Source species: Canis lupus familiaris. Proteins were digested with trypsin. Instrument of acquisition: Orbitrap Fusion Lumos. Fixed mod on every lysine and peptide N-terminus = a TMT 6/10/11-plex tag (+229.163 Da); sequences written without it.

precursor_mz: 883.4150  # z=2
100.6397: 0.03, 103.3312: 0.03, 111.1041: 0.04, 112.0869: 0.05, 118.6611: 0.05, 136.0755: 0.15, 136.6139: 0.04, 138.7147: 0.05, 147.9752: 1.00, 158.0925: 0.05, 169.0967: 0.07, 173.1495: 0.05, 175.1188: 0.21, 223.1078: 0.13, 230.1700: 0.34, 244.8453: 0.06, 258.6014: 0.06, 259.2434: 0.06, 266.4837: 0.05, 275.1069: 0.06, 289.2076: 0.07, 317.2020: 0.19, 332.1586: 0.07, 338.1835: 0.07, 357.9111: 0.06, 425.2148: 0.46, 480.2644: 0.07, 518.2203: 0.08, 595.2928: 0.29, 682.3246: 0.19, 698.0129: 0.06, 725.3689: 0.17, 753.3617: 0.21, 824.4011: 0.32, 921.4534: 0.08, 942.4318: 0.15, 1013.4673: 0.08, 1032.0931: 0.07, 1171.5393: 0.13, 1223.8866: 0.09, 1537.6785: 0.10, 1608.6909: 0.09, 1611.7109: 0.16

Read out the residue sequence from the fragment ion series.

The precursor sits at m/z 883.4150 with charge 2+, so the neutral mass is 1764.815 Da.

The y ladder begins at 19.018 (water plus a proton) and is read from the C-terminus:
y1 175.1188: +156.1010 = R
y2 338.1835: +163.0647 = Y
y3 425.2148: +87.0313 = S
y(n) 942.4318: +517.2170 = an unresolved gap
y(n) 1013.4673: +71.0355 = A
y(n) 1171.5393: +158.0720 = possibly A + S, or G + T (order not shown)
From the end of the y ladder to the whole peptide (MH+): 594.28 = an unresolved gap

Here is the b series, read from the N-terminus and starting from a proton (1.007):
b1 317.2020: +316.1947 = S with the terminal +229.16
b2 480.2644: +163.0624 = Y
b3 595.2928: +115.0284 = D
b4 682.3246: +87.0318 = S
b5 753.3617: +71.0371 = A
b6 824.4011: +71.0394 = A
b7 921.4534: +97.0523 = P

Between the cleavages of b 921.4534 and y 425.2148, by the precursor mass: 420.16 = an unresolved gap

Combined: SYDSAAP{420.16}SYR. These steps give only the mass of each gap.

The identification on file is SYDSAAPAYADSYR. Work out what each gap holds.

AYAD weighs 420.164, for the gap of 420.16.
Calculated mass 1764.816 Da; observed 1764.815 Da.

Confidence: 0.99
Fragment assignments: 112.09 = Imm-R-NH3 | 136.08 = Imm-Y | 158.09 = y1-NH3 | 169.10 = int AP | 175.12 = y1 | 230.17 = cleaved tag | 289.21 = a1 | 317.20 = b1 | 332.16 = int PAY | 338.18 = y2 | 425.21 = y3 | 480.26 = b2 | 595.29 = b3 | 682.32 = b4 | 725.37 = a5 | 753.36 = b5 | 824.40 = b6 | 921.45 = b7 | 942.43 = y8 | 1013.47 = y9 | 1171.54 = y11